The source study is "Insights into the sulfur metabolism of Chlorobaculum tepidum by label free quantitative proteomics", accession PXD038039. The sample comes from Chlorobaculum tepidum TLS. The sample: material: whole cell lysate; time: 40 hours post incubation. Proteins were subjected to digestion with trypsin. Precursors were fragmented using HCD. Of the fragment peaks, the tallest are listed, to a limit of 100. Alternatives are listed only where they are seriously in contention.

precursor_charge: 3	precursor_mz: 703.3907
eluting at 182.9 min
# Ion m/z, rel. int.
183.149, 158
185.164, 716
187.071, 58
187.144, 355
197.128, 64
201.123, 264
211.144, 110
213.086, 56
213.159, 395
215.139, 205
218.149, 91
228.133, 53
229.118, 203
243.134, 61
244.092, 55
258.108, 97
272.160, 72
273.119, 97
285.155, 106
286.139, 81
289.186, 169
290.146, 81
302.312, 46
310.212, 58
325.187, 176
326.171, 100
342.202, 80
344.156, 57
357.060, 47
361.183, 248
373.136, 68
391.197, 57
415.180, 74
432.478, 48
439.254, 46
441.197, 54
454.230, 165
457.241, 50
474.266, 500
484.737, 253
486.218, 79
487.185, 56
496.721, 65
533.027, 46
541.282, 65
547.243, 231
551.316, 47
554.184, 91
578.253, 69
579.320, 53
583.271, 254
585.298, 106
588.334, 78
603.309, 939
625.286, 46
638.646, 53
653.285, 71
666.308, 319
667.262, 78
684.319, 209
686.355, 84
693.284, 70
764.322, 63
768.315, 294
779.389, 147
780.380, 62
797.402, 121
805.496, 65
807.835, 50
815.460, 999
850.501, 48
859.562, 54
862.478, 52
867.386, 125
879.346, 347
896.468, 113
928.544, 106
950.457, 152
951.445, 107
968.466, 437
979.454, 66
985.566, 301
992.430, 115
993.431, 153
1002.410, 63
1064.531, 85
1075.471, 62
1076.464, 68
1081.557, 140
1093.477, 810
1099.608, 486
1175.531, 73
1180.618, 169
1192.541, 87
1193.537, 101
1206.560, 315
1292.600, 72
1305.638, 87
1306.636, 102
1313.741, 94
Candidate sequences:
  IVPLNEETINGLLVELADR 99%
PTMs: none | Calculated monoisotopic mass: 2107.1525 Da | Matched intensity: 43% | Cleavages seen: 12 of 18 | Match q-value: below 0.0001 | Protein match: Gamma-glutamyl phosphate reductase (proA, Q8KCE9) | Protein's organism: Chlorobaculum tepidum | Observed mass: 2107.150 Da | Residues the ladder does not order: I1-V2, L4-E7, L13-V14, D18-R19
Matched peaks:
185.164 a2+
213.159 b2+
273.119 y2-NH3+
285.155 internal ING
290.146 y2+
310.212 b3+
325.187 internal PLN
342.202 internal LVE
344.156 y3-NH3+
361.183 y3+
373.136 internal NEE
454.230 internal PLNE
457.241 y4-NH3+
474.266 y4+
486.218 internal LNEE
583.271 internal PLNEE
585.298 y5-H2O+
603.309 y5+
684.319 internal PLNEET
815.460 y7+
896.468 b8+
928.544 y8+
985.566 y9+
1099.608 y10+
1180.618 b11+
1313.741 y12+